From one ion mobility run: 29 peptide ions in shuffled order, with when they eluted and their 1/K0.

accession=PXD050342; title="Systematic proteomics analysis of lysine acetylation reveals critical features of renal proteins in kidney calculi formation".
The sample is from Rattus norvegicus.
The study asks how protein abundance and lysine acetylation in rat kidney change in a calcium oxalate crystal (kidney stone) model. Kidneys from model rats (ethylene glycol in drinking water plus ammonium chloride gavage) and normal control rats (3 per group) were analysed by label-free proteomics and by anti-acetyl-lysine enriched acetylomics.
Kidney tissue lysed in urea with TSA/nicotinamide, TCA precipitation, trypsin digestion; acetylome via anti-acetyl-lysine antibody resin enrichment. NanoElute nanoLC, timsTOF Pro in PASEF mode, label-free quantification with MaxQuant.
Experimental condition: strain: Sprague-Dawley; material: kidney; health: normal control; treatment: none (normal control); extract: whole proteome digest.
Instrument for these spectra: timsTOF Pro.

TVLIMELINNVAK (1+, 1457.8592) RT 81.8 min; 1/K0 = 1.299
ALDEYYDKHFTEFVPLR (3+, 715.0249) RT 63.4 min; 1/K0 = 0.978
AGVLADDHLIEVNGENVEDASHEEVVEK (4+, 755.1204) RT 51.6 min; 1/K0 = 1.050
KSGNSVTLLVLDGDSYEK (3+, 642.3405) RT 53.8 min; 1/K0 = 0.921
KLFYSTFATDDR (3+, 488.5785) RT 40.8 min; 1/K0 = 0.818
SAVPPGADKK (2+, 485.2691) RT 7.4 min; 1/K0 = 0.830
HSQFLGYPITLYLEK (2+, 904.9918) RT 74.5 min; 1/K0 = 1.162
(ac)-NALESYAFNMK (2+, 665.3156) RT 57.9 min; 1/K0 = 0.993
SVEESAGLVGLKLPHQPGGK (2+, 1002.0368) RT 53.1 min; 1/K0 = 1.274
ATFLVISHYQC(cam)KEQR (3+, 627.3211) RT 33.4 min; 1/K0 = 0.905
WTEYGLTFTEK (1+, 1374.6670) RT 56.6 min; 1/K0 = 1.330
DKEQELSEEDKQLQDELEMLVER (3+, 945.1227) RT 79.1 min; 1/K0 = 1.046
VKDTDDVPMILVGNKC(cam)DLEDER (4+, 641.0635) RT 51.9 min; 1/K0 = 0.914
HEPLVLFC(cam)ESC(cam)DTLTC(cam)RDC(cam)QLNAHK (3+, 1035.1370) RT 49.0 min; 1/K0 = 1.116
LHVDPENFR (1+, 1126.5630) RT 27.6 min; 1/K0 = 1.357
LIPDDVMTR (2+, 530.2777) RT 38.1 min; 1/K0 = 0.885
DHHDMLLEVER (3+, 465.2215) RT 31.3 min; 1/K0 = 0.797
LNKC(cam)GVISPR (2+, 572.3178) RT 11.5 min; 1/K0 = 0.941
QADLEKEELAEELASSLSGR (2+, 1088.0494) RT 69.3 min; 1/K0 = 1.256
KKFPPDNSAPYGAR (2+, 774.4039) RT 12.7 min; 1/K0 = 1.026
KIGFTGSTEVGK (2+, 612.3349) RT 18.7 min; 1/K0 = 0.947
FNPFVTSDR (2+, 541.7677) RT 42.1 min; 1/K0 = 0.899
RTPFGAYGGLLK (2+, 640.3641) RT 47.3 min; 1/K0 = 1.007
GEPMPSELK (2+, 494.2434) RT 22.3 min; 1/K0 = 0.853
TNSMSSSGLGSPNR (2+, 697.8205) RT 13.4 min; 1/K0 = 0.982
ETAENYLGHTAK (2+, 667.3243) RT 14.8 min; 1/K0 = 1.015
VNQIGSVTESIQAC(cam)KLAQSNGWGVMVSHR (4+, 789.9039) RT 65.1 min; 1/K0 = 1.027
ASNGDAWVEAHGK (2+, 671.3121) RT 13.5 min; 1/K0 = 1.030
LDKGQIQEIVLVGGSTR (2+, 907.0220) RT 53.6 min; 1/K0 = 1.180